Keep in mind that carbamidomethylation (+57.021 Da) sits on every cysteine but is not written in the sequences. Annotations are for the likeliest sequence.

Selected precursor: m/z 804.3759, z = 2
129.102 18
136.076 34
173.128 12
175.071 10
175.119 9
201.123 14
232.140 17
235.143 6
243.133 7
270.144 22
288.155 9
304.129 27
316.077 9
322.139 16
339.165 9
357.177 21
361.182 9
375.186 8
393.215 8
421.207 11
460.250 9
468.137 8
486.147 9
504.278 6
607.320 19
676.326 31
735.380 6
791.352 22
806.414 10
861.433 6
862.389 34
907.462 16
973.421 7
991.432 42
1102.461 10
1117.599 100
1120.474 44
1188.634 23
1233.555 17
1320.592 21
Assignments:
y1: 175.119
y2: 232.140
y3: 361.182
y4: 460.250
y6: 676.326
y7: 791.352
y8: 862.389
y9: 991.432
y10: 1120.474
y11: 1233.555
y12: 1320.592
b2: 175.071
b3: 288.155
b4: 375.186
y9-H2O: 973.421
y10-H2O: 1102.461
b3-H2O: 270.144
b4-H2O: 357.177
int. SL-CO: 173.128
int. SL: 201.123
int. LE: 243.133
Assignment: SSLSLEEADSEVEGR, firm
PTMs: none
Calculated mass: 1606.7322 Da
Precursor error: +3.1 ppm
Share of listed intensity explained: 52%
Bonds covered: 12 of 14
Residues whose order the peaks leave open: S10-E11

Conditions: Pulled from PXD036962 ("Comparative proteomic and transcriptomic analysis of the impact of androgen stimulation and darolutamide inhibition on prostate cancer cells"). Taxonomy: Homo sapiens. Sample conditions: strain: VCaP; material: prostate cancer cell line. Proteolysis: trypsin. Instrument: Q Exactive Plus, HCD.